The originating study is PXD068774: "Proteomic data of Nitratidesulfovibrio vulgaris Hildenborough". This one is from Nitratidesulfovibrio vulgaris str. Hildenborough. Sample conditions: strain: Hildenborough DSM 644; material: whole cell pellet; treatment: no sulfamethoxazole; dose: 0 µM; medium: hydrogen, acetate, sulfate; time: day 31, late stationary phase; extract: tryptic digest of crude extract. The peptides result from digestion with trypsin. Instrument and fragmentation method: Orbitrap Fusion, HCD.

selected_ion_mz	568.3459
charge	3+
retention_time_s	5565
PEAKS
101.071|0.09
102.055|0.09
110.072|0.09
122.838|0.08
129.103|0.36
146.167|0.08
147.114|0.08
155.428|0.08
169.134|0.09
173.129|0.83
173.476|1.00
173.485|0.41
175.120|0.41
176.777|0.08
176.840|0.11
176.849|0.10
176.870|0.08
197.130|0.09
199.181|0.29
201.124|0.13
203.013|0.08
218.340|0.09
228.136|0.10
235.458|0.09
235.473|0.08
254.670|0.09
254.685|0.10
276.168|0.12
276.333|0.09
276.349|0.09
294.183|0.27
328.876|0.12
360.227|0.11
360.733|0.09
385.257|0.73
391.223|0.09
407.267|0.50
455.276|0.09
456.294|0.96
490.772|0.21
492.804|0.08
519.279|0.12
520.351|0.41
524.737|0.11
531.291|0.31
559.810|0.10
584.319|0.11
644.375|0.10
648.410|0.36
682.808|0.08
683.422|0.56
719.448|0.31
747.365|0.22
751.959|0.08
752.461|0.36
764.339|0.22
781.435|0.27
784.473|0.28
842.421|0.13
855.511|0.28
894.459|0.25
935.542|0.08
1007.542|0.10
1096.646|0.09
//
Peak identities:
mz,ion
175.12,y1 +R
385.26,y3 +PL
456.29,y4 +A
683.42,y6 +NI
784.47,y7 +T
855.51,y8 +A
1096.65,y10 +IQ
751.96,y14^2+
201.12,b2 +SL
173.13,a2
294.18,PPV internal
407.27,LPPV internal
520.35,PPVII internal
648.41,PPVIIQ internal
101.07,immonium Q
Rank 1: SLPPVIIQATNIAPLR (0.99)
Molecular formula: C78H135N21O21
Mass error: +1.0 ppm
Intensity explained: 44%
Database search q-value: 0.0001
Organism: Nitratidesulfovibrio vulgaris
Residues the ladder does not order: S1-L2, P3-I6, I7-Q8, N11-I12, P14-L15